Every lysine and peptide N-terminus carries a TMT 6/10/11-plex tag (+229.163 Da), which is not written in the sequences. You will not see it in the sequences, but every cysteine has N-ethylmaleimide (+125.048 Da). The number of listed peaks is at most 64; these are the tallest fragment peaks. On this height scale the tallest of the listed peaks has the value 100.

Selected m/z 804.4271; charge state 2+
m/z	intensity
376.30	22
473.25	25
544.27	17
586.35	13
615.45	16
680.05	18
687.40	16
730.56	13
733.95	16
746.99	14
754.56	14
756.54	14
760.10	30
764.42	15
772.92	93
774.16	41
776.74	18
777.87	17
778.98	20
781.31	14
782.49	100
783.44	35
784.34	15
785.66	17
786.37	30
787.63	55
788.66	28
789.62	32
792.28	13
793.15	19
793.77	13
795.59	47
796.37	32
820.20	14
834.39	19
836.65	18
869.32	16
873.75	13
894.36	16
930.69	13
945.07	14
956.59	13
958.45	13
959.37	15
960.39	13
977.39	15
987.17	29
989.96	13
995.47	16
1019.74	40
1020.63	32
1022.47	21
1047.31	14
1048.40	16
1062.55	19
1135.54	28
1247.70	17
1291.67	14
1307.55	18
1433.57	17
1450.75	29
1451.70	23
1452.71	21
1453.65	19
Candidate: SGVLTFCVGTNR
Reliability: fairly high
PTMs: only the fixed ones
Molecular formula: C67[13C]4H115N18[15N]O21S
Calculated monoisotopic mass: 1606.8340 Da
Error: +3.5 ppm
Bonds covered: 7 of 11
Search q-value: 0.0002
Taxon: Mus musculus
Order not shown by the fragments: G2-V3, V8-N11
Ion assignments:
b3 473.25
b4 586.35
b5 687.40
parent-H2O^2 795.59
b6 834.39
y8 1022.47
b7 1062.55
y9 1135.54
y11 1291.67
b11 1433.57

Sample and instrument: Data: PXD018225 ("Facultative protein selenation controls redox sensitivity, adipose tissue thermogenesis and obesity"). Biological source: Mus musculus. Proteins were proteolysed with trypsin. Spectra were recorded on LTQ Orbitrap Velos using CID fragmentation. Fragment tolerance: 0.5 m/z.